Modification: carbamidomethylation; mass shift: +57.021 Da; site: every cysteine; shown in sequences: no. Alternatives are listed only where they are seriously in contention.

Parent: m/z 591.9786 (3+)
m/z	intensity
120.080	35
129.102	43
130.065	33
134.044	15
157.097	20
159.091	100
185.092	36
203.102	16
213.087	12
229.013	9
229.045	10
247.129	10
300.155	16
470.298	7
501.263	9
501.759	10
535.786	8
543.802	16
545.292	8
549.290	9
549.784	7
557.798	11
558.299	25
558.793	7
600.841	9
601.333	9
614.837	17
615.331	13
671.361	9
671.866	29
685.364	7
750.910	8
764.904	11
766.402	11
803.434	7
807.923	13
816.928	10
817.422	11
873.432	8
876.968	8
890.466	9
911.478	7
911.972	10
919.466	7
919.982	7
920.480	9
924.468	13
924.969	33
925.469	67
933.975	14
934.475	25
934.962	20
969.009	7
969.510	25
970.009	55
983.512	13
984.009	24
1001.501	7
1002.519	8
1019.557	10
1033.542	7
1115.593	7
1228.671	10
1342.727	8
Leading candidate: KILDKCNEIINWLD
Chance of being right: 0.90
Next best: nothing close
Modified residues: only the fixed ones | Molecular formula: C79H128N20O24S | Precursor mass error: +0.5 ppm | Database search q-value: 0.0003 | Protein match: Heat shock cognate 71 kDa protein (HSPA8, P11142) | Neutral mass: 1772.914 Da
What each peak is: y1 (134.044), imm W (159.091), y2 (247.129), b4 (470.298), b8^2+ (501.263), b9-NH3^2+ (549.290), b9^2+ (557.798), b11^2+ (671.361), b8-H2O (983.512), b8 (1001.501)

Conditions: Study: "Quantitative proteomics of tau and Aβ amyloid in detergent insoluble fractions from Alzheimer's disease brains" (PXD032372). Organism of origin: Homo sapiens. Experimental condition: material: frontal cortex; clinical group: Alzheimer's disease. The digest was prepared with Lys-N. Data were collected with HCD fragmentation on Orbitrap Eclipse.